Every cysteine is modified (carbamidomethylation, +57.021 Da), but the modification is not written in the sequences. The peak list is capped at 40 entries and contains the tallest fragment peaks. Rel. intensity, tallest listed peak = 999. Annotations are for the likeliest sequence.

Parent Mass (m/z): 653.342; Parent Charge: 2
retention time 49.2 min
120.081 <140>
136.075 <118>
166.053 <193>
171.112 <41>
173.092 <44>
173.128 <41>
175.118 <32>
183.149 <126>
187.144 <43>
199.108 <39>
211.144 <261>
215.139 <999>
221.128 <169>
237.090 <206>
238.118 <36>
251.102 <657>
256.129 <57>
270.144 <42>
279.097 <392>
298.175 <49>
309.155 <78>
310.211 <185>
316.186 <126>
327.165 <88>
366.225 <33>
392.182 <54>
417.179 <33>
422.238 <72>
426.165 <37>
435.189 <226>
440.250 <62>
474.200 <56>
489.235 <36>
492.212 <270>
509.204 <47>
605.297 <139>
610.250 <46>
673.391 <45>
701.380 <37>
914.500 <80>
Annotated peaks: a2 at 251.102, b2 at 279.097, y5 at 492.212, int. LP at 211.144, y4 at 435.189, y2 at 237.090, y1 at 166.053, int. PLV at 310.211, y6 at 605.297, int. LP-CO at 183.149, imm(Y) at 136.075, int. GPTA at 327.165, y9 at 914.500, int. GPT at 256.129, y5-H2O at 474.200, b3 at 392.182, a6 at 673.391, y2-CH4SO at 173.092, int. PTA at 270.144, int. LG at 171.112, int. PT at 199.108, b6 at 701.380, int. GPT-H2O at 238.118, b4 at 489.235, y4-H2O at 417.179
Peptide: DYLPLVLGPTAM[+15.9949] [high]
Matched intensity: 64%
Backbone bonds with an ion: 8 of 11
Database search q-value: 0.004
Termini: one end was not made by the enzyme

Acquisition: Species: Homo sapiens. Sample conditions: material: ancient dental calculus. The proteins had been digested by trypsin.